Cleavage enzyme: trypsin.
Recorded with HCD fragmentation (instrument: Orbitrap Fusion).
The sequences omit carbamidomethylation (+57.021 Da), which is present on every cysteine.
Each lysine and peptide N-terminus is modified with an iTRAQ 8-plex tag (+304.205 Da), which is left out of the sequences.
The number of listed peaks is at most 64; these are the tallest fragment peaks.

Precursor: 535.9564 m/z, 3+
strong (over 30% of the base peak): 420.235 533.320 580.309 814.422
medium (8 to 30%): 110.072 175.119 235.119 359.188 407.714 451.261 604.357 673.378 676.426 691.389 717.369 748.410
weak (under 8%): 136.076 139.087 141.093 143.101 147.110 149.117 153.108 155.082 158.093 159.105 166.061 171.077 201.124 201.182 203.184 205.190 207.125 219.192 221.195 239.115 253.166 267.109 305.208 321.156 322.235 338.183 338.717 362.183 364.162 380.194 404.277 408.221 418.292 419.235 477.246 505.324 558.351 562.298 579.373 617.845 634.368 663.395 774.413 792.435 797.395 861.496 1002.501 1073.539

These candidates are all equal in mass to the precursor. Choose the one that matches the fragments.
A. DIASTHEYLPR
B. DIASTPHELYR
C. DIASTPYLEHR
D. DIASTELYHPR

The answer is DIASTPHELYR, option B. Matched b and y ions stand at 10 for A, 14 for B, 12 for C and 10 for D.

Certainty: 0.99
Labelled peaks: y1 175.119, y2 338.183, y4 580.309, y5 717.369, y5^2+ 359.188, y6 814.422, y6^2+ 407.714, y8 1002.501, y9 1073.539, b1 420.235, b2 533.320, b3 604.357, b4 691.389, b5 792.435, y1-NH3 158.093, y2-NH3 321.156, y4-H2O 562.298, y6-NH3 797.395, b4-H2O 673.378, a2 505.324, a4 663.395, internal PH-CO 207.125, internal PH 235.119, internal HE-CO 239.115, internal HE 267.109, internal HEL-H2O 362.183, internal PHE 364.162, internal HEL 380.194, internal PHEL 477.246, imm(H) 110.072, imm(Y) 136.076